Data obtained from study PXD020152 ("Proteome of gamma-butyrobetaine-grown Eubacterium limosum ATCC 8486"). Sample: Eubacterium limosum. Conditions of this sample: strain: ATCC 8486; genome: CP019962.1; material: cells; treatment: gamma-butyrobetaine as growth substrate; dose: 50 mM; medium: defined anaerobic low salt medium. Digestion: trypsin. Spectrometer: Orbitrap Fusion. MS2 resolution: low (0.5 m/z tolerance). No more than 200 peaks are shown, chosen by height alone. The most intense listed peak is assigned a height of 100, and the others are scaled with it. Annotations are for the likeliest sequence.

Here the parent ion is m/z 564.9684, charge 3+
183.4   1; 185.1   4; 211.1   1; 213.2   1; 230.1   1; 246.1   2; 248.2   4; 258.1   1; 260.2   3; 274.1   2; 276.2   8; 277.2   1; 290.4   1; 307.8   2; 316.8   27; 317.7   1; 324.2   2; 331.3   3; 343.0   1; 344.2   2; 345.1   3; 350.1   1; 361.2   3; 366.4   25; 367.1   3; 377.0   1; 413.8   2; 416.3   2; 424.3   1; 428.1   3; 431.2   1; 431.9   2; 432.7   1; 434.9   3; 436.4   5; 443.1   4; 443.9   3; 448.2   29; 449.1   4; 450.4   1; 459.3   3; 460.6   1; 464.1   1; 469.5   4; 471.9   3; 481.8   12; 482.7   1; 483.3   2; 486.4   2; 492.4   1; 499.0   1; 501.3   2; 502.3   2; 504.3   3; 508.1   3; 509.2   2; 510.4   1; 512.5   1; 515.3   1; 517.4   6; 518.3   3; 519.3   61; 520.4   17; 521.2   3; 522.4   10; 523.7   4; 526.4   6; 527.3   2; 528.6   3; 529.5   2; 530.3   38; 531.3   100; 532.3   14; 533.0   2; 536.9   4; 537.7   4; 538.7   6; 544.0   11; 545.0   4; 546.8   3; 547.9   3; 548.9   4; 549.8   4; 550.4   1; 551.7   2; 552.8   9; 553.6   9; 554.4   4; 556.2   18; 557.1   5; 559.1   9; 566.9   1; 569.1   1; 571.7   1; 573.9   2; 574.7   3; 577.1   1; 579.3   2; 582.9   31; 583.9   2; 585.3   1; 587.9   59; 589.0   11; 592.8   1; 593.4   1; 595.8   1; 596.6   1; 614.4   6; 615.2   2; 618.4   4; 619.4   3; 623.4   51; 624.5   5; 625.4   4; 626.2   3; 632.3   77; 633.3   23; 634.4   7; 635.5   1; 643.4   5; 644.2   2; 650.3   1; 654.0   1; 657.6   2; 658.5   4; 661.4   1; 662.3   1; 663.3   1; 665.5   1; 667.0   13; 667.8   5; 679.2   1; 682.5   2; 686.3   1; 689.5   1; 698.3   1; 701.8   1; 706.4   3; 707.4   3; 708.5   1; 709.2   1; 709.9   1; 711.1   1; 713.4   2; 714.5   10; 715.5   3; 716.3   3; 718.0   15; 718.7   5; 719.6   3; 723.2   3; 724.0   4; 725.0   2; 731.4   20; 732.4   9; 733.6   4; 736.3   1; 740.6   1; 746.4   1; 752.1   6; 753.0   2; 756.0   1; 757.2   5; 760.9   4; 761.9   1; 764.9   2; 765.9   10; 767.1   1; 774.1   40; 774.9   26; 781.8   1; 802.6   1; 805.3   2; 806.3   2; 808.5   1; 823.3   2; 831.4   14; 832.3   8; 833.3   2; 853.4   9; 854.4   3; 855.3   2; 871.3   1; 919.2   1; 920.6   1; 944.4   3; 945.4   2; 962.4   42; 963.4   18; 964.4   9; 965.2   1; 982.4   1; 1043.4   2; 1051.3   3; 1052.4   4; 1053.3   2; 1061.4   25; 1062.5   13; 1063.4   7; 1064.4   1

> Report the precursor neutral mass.
In daltons, 1691.883, from (m/z − 1.00728) × 3.

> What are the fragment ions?
361.2 = y(3) | 448.2 = y(4) | 519.3 = y(5) | 632.3 = y(6) | 316.8 = y(6)²⁺ | 731.4 = y(7) | 366.4 = y(7)²⁺ | 530.3 = b(5) | 831.4 = b(8) | 962.4 = b(9) | 481.8 = b(9)²⁺ | 1061.4 = b(10) | 531.3 = b(10)²⁺ | 587.9 = b(11)²⁺ | 623.4 = b(12)²⁺ | 667.0 = b(13)²⁺ | 774.1 = b(15)²⁺ | 501.3 = y(5)-H2O | 522.4 = b(10)-H2O²⁺ | 559.1 = parent-H2O³⁺ | 449.1 = y(4) iso1 | 520.4 = y(5) iso1 | 633.3 = y(6) iso1 | 732.4 = y(7) iso1 | 832.3 = b(8) iso1 | 963.4 = b(9) iso1 | 1062.5 = b(10) iso1

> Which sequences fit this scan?
FPVVSEDGMVLASITK - 99%

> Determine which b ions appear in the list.
b5, b8, b9, b10, b11, b12, b13 and b15.